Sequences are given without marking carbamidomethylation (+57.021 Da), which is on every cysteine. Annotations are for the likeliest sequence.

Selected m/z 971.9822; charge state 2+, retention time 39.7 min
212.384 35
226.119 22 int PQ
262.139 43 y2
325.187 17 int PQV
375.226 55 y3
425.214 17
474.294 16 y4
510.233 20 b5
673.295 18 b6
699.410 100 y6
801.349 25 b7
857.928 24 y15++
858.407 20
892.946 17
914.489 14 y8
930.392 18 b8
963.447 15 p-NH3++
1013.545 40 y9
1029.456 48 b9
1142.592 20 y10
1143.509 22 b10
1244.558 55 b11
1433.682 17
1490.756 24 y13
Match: LDSHGYQEVNTPQVLDK
ID confidence: 0.99
Alternative assignments: none in contention
Modifications: none; Monoisotopic mass: 1941.9432 Da; Mass error: +3.4 ppm; Intensity explained: 85%; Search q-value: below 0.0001; Organism: Brucella abortus; Residues whose order the peaks leave open: L1-D2, S3-H4, P12-Q13, D16-K17

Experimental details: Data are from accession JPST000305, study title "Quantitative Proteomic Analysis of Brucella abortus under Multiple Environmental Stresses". Sample from Brucella abortus. Recorded for this sample: strain: 104-M; material: cells. Proteolysis: trypsin. The mass spectrometer used for acquisition was Q Exactive.